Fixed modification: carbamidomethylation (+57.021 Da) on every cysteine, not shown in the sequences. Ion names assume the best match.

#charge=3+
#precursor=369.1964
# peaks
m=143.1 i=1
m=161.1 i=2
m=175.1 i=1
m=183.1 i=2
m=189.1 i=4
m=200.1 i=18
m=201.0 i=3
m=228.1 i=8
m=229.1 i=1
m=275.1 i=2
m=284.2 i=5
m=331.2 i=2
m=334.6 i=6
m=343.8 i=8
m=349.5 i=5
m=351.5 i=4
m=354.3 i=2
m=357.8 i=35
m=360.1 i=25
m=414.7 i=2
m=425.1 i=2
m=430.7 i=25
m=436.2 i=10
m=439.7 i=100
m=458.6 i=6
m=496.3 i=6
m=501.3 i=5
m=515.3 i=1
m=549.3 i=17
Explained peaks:
- 331.2: y2
- 501.3: y4
- 439.7: y8(2+)
- 360.1: b7(2+)
Shortlist:
- DLGDGFLGRR (probable, 95%)
Mods: none; Chemical formula: C47H76N16O15; Calculated monoisotopic mass: 1104.5676 Da; Explained intensity: 43%; Cleavages seen: 4 of 9; Neutral mass: 1104.567 Da; Order not shown by the fragments: D1-L2, G3-F6

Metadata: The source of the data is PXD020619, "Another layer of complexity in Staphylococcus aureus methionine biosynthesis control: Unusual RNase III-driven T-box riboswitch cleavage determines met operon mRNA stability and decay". Species of origin: Staphylococcus aureus subsp. aureus str. Newman. Sample details: strain: Newman; material: cells; medium: chemically defined medium without methionine; treatment: methionine addition after methionine deprivation; dose: 10 mM methionine. The digest was prepared with trypsin. Fragments were measured at unit resolution, so match them within 0.5 m/z.